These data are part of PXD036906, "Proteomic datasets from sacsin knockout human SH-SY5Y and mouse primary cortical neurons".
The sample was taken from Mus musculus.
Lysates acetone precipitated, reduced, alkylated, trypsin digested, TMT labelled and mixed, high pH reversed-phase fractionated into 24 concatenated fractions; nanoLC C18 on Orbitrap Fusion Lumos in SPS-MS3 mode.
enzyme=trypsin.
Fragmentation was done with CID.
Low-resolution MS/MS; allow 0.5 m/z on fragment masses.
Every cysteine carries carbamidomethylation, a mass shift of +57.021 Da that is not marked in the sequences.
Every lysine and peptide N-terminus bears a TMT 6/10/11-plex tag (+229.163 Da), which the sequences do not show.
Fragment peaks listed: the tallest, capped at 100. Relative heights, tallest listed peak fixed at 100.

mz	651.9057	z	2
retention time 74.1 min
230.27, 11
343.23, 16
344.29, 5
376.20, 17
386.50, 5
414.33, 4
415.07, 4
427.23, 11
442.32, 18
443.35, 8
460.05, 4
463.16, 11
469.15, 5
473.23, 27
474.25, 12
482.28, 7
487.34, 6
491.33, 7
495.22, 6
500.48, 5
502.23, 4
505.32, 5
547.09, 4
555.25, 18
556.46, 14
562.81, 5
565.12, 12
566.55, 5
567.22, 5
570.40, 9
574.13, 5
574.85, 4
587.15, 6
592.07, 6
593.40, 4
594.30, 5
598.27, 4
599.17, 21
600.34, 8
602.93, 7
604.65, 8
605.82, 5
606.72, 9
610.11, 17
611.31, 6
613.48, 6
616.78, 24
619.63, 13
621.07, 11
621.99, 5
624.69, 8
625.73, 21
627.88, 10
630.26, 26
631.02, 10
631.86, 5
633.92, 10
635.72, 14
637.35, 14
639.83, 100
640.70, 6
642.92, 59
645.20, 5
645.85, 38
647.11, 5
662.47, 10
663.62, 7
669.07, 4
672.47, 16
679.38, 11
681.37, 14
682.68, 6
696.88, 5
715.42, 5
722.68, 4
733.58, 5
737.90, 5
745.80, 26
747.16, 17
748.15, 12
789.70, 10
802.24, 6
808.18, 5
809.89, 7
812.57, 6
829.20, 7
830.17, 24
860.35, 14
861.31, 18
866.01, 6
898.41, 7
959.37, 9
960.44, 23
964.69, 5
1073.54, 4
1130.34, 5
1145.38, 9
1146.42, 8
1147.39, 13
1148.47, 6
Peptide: LVLCNPK selected as M+1, probability 75%; or LVLEQDK, probability 5%; or another sequence or form, probability 20%
Another sequence also explains some of the peaks.
Precursor neutral mass: 1301.797 Da (M+1 peak)
Fragment assignments (best match):
mz,ion
343.23,b1
376.20,y1
414.33,a2
442.32,b2
473.23,y2
555.25,b3
587.15,y3
715.42,b4
747.16,y4
860.35,y5
959.37,y6